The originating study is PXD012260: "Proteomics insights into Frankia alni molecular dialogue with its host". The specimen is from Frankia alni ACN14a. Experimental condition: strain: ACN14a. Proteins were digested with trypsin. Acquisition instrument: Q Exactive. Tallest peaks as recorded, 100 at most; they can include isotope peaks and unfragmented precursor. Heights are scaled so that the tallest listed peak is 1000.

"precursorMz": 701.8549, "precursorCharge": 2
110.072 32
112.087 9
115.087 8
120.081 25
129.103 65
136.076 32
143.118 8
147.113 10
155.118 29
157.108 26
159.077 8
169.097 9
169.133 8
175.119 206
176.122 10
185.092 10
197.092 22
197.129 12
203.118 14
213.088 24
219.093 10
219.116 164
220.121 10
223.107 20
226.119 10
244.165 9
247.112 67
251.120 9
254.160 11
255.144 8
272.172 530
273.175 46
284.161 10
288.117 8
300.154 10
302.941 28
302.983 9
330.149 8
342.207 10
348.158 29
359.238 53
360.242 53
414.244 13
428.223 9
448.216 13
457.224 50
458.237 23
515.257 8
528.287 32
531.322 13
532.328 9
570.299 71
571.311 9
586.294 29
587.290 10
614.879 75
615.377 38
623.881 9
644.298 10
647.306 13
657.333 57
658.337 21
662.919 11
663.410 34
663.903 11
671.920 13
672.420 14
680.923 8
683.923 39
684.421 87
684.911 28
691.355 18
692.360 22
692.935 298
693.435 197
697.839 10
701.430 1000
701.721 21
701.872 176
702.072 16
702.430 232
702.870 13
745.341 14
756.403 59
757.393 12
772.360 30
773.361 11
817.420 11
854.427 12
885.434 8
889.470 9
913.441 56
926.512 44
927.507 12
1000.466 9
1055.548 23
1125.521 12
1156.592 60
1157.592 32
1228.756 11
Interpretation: M[Oxidation]VTEGLVAAGADPR
Probability: 0.99
Chemical formula: C58H99N17O21S; Theoretical neutral mass: 1401.6922 Da; Mass error: +2.2 ppm; Cleavages seen: 10 of 13; Taxon: Frankia alni
Fragment matches: 112.087 [imm(R-NH3)] | 157.108 [y(1)-H2O] | 175.119 [y(1)] | 176.122 [y(1)+i] | 185.092 [DP-CO internal] | 213.088 [DP internal] | 219.116 [a(2)] | 220.121 [a(2)+i] | 247.112 [b(2)] | 254.160 [y(2)-H2O] | 255.144 [y(2)-NH3] | 272.172 [y(2)] | 273.175 [y(2)+i] | 284.161 [b(3)-CH4SO] | 288.117 [TEG internal] | 300.154 [EGL internal] | 330.149 [b(3)-H2O] | 348.158 [b(3)] | 458.237 [y(4)] | 515.257 [y(5)] | 528.287 [y(11)^2] | 570.299 [y(12)-NH3^2] | 586.294 [y(6)] | 647.306 [b(6)] | 657.333 [y(7)] | 658.337 [y(7)+i] | 756.403 [y(8)] | 817.420 [b(8)] | 926.512 [y(10)] | 1055.548 [y(11)] | 1156.592 [y(12)] | 1157.592 [y(12)+i]